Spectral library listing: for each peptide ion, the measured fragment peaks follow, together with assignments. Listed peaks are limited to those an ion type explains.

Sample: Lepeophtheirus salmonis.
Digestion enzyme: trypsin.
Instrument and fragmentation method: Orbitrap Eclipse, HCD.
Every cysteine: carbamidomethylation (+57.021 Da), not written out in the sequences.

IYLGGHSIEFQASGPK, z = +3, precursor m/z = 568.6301
136.075 <528> imm Y
249.159 <927> a2
252.108 <89> int(GGH)
277.154 <318> b2
301.186 <94> y3
365.195 <112> int(LGGH)
459.254 <172> y5
600.800 <235> y11²⁺
648.818 <157> y13-H2O²⁺
657.825 <526> y13²⁺
705.360 <201> y14-H2O²⁺
714.366 <999> y14²⁺
734.384 <228> y7
795.898 <702> y15²⁺
863.422 <290> y8
976.512 <206> y9
1045.523 <112> y10-H2O
1063.537 <501> y10
ID confidence: high, 99%

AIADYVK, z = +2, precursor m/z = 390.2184
129.102 <79> y1-H2O
130.086 <62> y1-NH3
136.076 <410> imm Y
147.113 <172> y1
157.134 <999> a2
185.129 <129> b2
187.072 <19> int(AD)
228.171 <26> a3
235.145 <60> int(YV-CO)
246.181 <191> y2
251.103 <29> int(DY-CO)
263.140 <21> int(YV)
279.098 <41> int(DY)
300.156 <20> int(IAD)
350.135 <480> int(ADY)
378.167 <13> int(DYV)
409.245 <177> y3
449.204 <44> int(ADYV)
524.272 <83> y4
595.309 <675> y5
708.391 <45> y6
ID confidence: high, 99%